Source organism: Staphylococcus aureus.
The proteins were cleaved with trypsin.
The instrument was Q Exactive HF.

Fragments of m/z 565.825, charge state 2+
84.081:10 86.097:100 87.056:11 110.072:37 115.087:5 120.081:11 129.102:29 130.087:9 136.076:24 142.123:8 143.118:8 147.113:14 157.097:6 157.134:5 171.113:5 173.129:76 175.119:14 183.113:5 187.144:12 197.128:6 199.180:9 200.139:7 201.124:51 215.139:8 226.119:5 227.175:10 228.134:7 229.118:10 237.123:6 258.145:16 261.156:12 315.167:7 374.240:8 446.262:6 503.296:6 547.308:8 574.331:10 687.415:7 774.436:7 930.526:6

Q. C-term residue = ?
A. The residue is lysine (K).

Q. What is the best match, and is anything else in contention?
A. SLGVNLTGIEK
Conf.: secure, 99%
Alternatives: -

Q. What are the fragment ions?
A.
- 147.113: y1+
- 446.262: y4+
- 547.308: y5+
- 774.436: y7+
- 930.526: y9+
- 201.124: b2+
- 258.145: b3+
- 129.102: y1-H2O+
- 130.087: y1-NH3+
- 183.113: b2-H2O+
- 173.129: a2+
- 143.118: LG-CO internal
- 157.097: GV internal
- 171.113: LG internal
- 187.144: LT-CO internal
- 197.128: LT-H2O internal
- 200.139: NL-CO internal
- 215.139: LT internal
- 228.134: NL internal
- 84.081: imm K-NH3
- 86.097: imm L/I
- 87.056: imm N

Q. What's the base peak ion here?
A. m/z 86.097 is identified as imm L/I, representing the immonium ion of leucine or isoleucine.

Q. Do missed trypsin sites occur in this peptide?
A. None.